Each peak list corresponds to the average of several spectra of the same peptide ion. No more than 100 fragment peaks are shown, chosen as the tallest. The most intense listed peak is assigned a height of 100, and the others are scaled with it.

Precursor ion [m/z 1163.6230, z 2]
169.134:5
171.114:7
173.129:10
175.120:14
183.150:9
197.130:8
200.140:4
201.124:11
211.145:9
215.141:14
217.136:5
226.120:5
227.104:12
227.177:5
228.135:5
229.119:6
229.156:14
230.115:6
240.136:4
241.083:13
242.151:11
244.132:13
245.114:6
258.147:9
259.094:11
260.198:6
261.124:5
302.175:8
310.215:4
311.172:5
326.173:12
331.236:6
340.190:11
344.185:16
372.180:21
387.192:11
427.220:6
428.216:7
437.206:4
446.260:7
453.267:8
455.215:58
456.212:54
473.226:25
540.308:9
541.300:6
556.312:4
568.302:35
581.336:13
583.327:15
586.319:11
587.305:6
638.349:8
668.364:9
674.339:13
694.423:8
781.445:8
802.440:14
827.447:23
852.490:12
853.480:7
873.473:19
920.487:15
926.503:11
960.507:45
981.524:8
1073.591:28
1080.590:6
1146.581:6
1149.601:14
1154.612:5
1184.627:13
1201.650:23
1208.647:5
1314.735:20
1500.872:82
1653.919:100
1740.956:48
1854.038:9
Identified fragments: y2 +LK = 260.198 | y3 +A = 331.236 | y4 +D = 446.260 | y7 +EVQ = 802.440 | y8 +A = 873.473 | y9 +S = 960.507 | y10 +I = 1073.591 | y11 +Q = 1201.650 | y12 +L = 1314.735 | y16 = 1740.956 | y17 +L = 1854.038 | b2 +[Acetyl]-SE = 259.094 | b3 +L = 372.180 | b4 +T = 473.226 | b5 +L = 586.319 | y5-H2O = 556.312 | y11-NH3 = 1184.627 | b2-H2O = 241.083 | b4-H2O = 455.215 | b5-H2O = 568.302 | a3 = 344.185 | internal-LS-CO = 173.129 | internal-LT-H2O = 197.130 | internal-VQ-CO = 200.140 | internal-LS = 201.124 | internal-LT = 215.141 | internal-PE = 227.104 | internal-LL = 227.177 | internal-VQ = 228.135 | internal-EV = 229.119 | internal-LQ = 242.151 | internal-TLS = 302.175 | internal-PEL = 340.190 | internal-SAEV = 387.192 | internal-LSPE = 427.220 | internal-AEVQ = 428.216 | internal-PELL = 453.267 | internal-PELLQ = 581.336 | internal-PELLQI = 694.423
Call: [Acetyl]-SELTLSPELLQISAEVQDALK - 99%
Monoisotopic mass: 2325.2315 Da
Bond coverage: 13 of 20
Residues the ladder does not order: S1-E2, S6-L9, E15-Q17, L20-K21

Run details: Organism: Escherichia coli. Tandem mass spectra were obtained by HCD.